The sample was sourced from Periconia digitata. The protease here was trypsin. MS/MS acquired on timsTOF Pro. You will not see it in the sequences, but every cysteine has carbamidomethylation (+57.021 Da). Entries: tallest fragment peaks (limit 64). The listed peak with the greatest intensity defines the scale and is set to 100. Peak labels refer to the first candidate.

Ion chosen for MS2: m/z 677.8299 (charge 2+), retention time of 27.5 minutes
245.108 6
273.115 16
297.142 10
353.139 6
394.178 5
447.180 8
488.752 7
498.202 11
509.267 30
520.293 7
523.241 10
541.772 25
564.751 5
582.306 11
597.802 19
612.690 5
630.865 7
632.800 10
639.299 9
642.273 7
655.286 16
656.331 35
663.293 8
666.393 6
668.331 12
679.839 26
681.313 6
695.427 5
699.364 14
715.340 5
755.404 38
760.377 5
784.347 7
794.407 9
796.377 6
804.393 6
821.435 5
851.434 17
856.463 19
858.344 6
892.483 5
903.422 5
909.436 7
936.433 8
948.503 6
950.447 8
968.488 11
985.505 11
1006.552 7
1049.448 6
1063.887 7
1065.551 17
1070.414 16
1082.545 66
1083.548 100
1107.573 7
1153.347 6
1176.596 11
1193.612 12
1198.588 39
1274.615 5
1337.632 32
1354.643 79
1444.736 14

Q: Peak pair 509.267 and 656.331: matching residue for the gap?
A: Gap 147.064: phenylalanine (F), residue mass 147.068.

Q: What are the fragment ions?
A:
mz,ion
509.27,y4
656.33,y5 +F
755.40,y6 +V
856.46,y7 +T
985.51,y8 +E
1082.55,y9 +P
541.77,y9 2+
273.12,b3 +ASN
639.30,y5-NH3
968.49,y8-NH3
353.14,b4-NH3
681.31,b7-H2O

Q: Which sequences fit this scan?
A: ASNPETVFTFNK (prob. 0.99)

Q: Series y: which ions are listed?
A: y4, y5, y6, y7, y8 and y9.

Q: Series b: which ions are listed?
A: b3.

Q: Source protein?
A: Beta-lactamase-related domain-containing protein (PDIGIT_LOCUS13960, A0A9W4XU56), residues 106 to 117.